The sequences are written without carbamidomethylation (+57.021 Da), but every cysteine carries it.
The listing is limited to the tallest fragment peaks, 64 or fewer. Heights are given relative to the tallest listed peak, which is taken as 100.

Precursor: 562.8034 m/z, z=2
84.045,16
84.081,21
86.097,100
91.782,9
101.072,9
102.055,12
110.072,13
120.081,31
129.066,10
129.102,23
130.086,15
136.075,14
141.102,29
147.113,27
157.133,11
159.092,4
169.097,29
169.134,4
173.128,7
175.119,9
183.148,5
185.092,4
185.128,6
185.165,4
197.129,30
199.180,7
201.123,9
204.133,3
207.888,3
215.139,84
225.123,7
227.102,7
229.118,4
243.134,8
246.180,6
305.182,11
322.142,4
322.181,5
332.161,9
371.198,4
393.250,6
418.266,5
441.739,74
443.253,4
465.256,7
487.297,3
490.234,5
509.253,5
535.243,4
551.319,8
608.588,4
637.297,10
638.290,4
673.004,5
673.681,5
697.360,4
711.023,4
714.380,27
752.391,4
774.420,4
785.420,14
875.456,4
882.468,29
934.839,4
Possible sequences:
#1 EIPAYSAFVK - very strong
Calculated monoisotopic mass: 1123.5914 Da; Precursor mass error: +0.8 ppm; Explained intensity: 72%; Bond coverage: 7 of 9; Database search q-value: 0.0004; Observed mass: 1123.592 Da; Residues the ladder does not order: E1-I2, S6-A7
Ions assigned: 86.097: imm(L/I), 215.139: a2, 441.739: y8(2+), 120.081: imm(F), 169.097: int PA, 141.102: int PA-CO, 882.468: y8, 147.113: y1, 714.380: y6, 129.102: y1-H2O, 84.081: imm(K-NH3), 84.045: imm(E-H2O), 130.086: y1-NH3, 136.075: imm(Y), 785.420: y7, 102.055: a1, 637.297: int PAYSAF, 332.161: int PAY, 243.134: b2, 551.319: y5, 225.123: b2-H2O, 393.250: y3, 246.180: y2, 322.181: b3-H2O, 322.142: int AYS, 697.360: y6-NH3

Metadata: The sample derives from Mus musculus. The sample: material: retina; genotype: wild type; health: healthy; time: postnatal day 38; setting: dark rearing to postnatal day 28, then cyclic light rearing for 9 days; sex: female. Peptides were produced with trypsin as the protease. The instrument was Q Exactive, and the fragmentation method was HCD.